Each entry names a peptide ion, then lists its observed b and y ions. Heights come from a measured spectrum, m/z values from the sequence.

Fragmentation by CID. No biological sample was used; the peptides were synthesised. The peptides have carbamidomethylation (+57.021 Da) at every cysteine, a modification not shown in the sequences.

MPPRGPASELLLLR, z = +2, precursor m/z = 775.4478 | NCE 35
229.101	19	b2
288.203	36	y2
326.153	36	b3
354.187	1	b7²⁺
397.703	32	b8²⁺
401.287	47	y3
422.269	37	y7²⁺
462.224	35	b9²⁺
482.254	232	b4
506.314	19	y9²⁺
514.371	85	y4
518.766	114	b10²⁺
534.824	78	y10²⁺
539.276	58	b5
575.308	126	b11²⁺
627.455	509	y5
631.850	67	b12²⁺
636.329	13	b6
661.401	366	y12²⁺
688.392	56	b13²⁺
707.366	40	b7
709.928	299	y13²⁺
756.498	57	y6
794.398	33	b8
843.530	61	y7
914.567	35	y8
923.440	420	b9
1011.620	246	y9
1036.524	119	b10
1068.641	999	y10
1149.609	220	b11
1224.742	126	y11
1262.693	240	b12
1321.795	38	y12
1375.777	351	b13
1418.848	2	y13

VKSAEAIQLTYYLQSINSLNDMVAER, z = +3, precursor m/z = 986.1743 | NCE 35
303.157	2	y5²⁺
304.162	43	y2
315.203	5	b3
350.205	3	b7²⁺
360.671	5	y6²⁺
375.199	320	y3
386.240	10	b4
414.235	7	b8²⁺
474.234	138	y8²⁺
474.267	138	y4
515.282	34	b5
521.301	9	b10²⁺
574.772	18	y10²⁺
586.320	60	b6
605.308	122	y5
631.314	18	y11²⁺
674.830	29	y12²⁺
684.364	48	b12²⁺
699.404	163	b7
720.334	188	y6
738.859	30	y13²⁺
740.906	59	b13²⁺
795.401	61	y14²⁺
804.935	125	b14²⁺
827.462	108	b8
834.377	538	y7
848.451	155	b15²⁺
876.933	110	y15²⁺
904.993	176	b16²⁺
940.546	189	b9
947.461	301	y8
958.465	199	y16²⁺
962.015	304	b17²⁺
1005.531	102	b18²⁺
1034.494	401	y9
1041.594	128	b10
1062.073	61	b19²⁺
1065.530	18	y18²⁺
1119.094	58	b20²⁺
1129.560	91	y19²⁺
1148.536	999	y10
1176.608	117	b21²⁺
1186.102	63	y20²⁺
1204.657	111	b11
1221.620	52	y21²⁺
1242.128	71	b22²⁺
1261.620	160	y11
1291.662	388	b23²⁺
1321.660	48	y23²⁺
1327.181	42	b24²⁺
1348.653	276	y12
1365.176	14	y24²⁺
1367.721	90	b12
1391.702	143	b25²⁺
1476.711	90	y13
1480.805	104	b13
1589.795	27	y14
1608.863	61	b14
1695.895	30	b15
1752.859	14	y15
1808.979	19	b16
1915.922	2	y16
1923.022	5	b17

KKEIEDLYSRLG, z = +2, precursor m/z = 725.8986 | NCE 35
257.197	26	b2
345.224	10	y3
372.200	39	b6²⁺
386.240	34	b3
412.219	56	y7²⁺
428.742	26	b7²⁺
432.257	46	y4
499.324	55	b4
510.274	21	b8²⁺
533.282	41	y9²⁺
595.320	171	y5
628.366	85	b5
631.841	109	b10²⁺
661.851	467	y11²⁺
688.383	522	b11²⁺
708.404	999	y6
743.393	59	b6
823.431	131	y7
856.477	48	b7
952.473	141	y8
1019.541	29	b8
1065.557	179	y9
1106.573	15	b9
1194.600	227	y10
1262.674	3	b10
1322.695	63	y11

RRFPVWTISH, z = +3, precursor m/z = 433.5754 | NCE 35
122.058	1	y2²⁺
156.077	335	y1
157.108	39	b2²⁺
229.124	4	y4²⁺
230.643	12	b3²⁺
243.109	81	y2
279.169	2	b4²⁺
313.210	28	b2
322.164	9	y5²⁺
328.703	27	b5²⁺
356.193	24	y3
371.698	4	y6²⁺
420.224	30	y7²⁺
421.743	127	b6²⁺
457.241	27	y4
460.278	4	b3
472.267	92	b7²⁺
493.758	9	y8²⁺
528.809	288	b8²⁺
557.331	135	b4
571.809	10	y9²⁺
572.325	999	b9²⁺
643.320	40	y5
656.399	2	b5
742.388	2	y6
839.441	8	y7
842.478	1	b6
943.526	3	b7
986.509	2	y8

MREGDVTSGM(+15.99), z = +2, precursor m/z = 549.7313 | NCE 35
166.053	222	y1
223.075	351	y2
288.149	101	b2
295.124	7	b5²⁺
310.107	607	y3
395.182	8	b7²⁺
411.154	558	y4
417.191	52	b3
438.698	9	b8²⁺
467.208	138	b9²⁺
474.213	72	b4
484.211	37	y9²⁺
510.223	151	y5
589.240	228	b5
625.250	15	y6
682.271	21	y7
688.308	880	b6
789.356	999	b7
811.314	135	y8
876.388	493	b8
933.409	521	b9
967.415	12	y9

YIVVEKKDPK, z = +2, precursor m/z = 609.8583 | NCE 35
244.166	454	y2
277.155	34	b2
359.193	17	y3
366.718	1	b6²⁺
376.223	25	b3
422.250	2	y7²⁺
430.766	1	b7²⁺
471.785	32	y8²⁺
475.292	8	b4
487.287	21	y4
488.279	8	b8²⁺
528.327	3	y9²⁺
536.805	2	b9²⁺
604.334	1	b5
615.382	10	y5
732.429	21	b6
744.425	30	y6
843.493	49	y7
860.524	50	b7
942.562	50	y8
975.551	999	b8
1055.646	1	y9
1072.604	3	b9

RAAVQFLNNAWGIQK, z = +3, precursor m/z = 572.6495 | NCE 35
199.629	1	b4²⁺
223.142	1	y4²⁺
228.146	12	b2
263.658	28	b5²⁺
275.171	113	y2
299.183	12	b3
316.182	12	y5²⁺
337.193	103	b6²⁺
351.700	9	y6²⁺
388.255	29	y3
393.735	365	b7²⁺
398.251	30	b4
408.722	45	y7²⁺
445.277	341	y4
450.756	110	b8²⁺
465.743	79	y8²⁺
507.778	231	b9²⁺
522.285	74	y9²⁺
526.310	156	b5
543.296	999	b10²⁺
595.819	17	y10²⁺
631.356	554	y5
636.336	332	b11²⁺
659.849	18	y11²⁺
664.847	115	b12²⁺
673.378	267	b6
702.393	148	y6
709.383	3	y12²⁺
721.389	357	b13²⁺
785.418	356	b14²⁺
786.462	149	b7
816.436	129	y7
900.505	24	b8
930.479	263	y8
1014.548	5	b9
1043.563	17	y9
1085.585	28	b10
1190.632	10	y10
1271.664	3	b11

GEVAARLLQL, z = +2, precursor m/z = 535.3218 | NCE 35
187.071	24	b2
260.160	172	y2
286.140	47	b3
292.661	1	b6²⁺
349.203	2	b7²⁺
357.177	42	b4
357.237	42	y6²⁺
373.245	48	y3
392.756	4	y7²⁺
405.745	63	b8²⁺
428.214	28	b5
442.290	77	y8²⁺
469.775	999	b9²⁺
486.329	40	y4
506.811	30	y9²⁺
584.315	61	b6
642.430	48	y5
697.399	96	b7
713.467	71	y6
784.504	96	y7
810.483	487	b8
883.572	23	y8
938.542	43	b9

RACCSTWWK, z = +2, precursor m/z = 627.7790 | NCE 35
228.146	23	b2
274.607	9	b4²⁺
318.123	7	b5²⁺
333.192	260	y2
354.179	16	y5²⁺
388.176	43	b3
434.195	12	y6²⁺
461.687	22	b7²⁺
514.210	59	y7²⁺
519.271	125	y3
548.207	49	b4
554.726	85	b8²⁺
620.319	79	y4
635.239	31	b5
707.351	17	y5
736.286	297	b6
867.382	31	y6
922.366	999	b7
1027.412	19	y7
1098.450	38	y8
1108.445	578	b8

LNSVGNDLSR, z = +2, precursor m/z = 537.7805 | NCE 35
175.119	26	y1
228.134	307	b2
262.151	91	y2
302.656	4	y5²⁺
315.166	132	b3
331.167	1	y6²⁺
375.235	72	y3
414.235	78	b4
424.217	60	y8²⁺
471.256	11	b5
481.239	86	y9²⁺
490.262	67	y4
585.299	14	b6
604.305	109	y5
661.326	999	y6
700.326	31	b7
760.395	319	y7
813.410	20	b8
847.427	728	y8
900.442	14	b9
961.470	40	y9

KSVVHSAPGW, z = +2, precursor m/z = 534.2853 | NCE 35
205.097	70	y1
216.134	15	b2
262.119	93	y2
276.169	1	b5²⁺
315.203	19	b3
319.685	1	b6²⁺
327.653	1	y6²⁺
355.203	10	b7²⁺
359.171	999	y3
377.188	5	y7²⁺
403.730	64	b8²⁺
414.271	123	b4
426.722	3	y8²⁺
430.208	92	y4
432.240	109	b9²⁺
517.241	61	y5
551.330	227	b5
638.362	80	b6
654.299	222	y6
709.399	918	b7
753.368	54	y7
806.452	26	b8
852.436	25	y8
863.473	88	b9
939.468	157	y9

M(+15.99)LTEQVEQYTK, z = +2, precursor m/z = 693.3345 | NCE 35
248.160	98	y2
261.127	358	b2
334.666	6	y5²⁺
362.174	116	b3
384.200	3	y6²⁺
411.224	295	y3
491.217	117	b4
512.751	4	y8²⁺
539.282	344	y4
563.275	67	y9²⁺
619.276	163	b5
668.325	626	y5
718.344	206	b6
767.393	401	y6
847.387	210	b7
895.452	426	y7
975.445	214	b8
1024.495	612	y8
1125.542	999	y9
1138.509	160	b9
1238.626	51	y10
1239.556	222	b10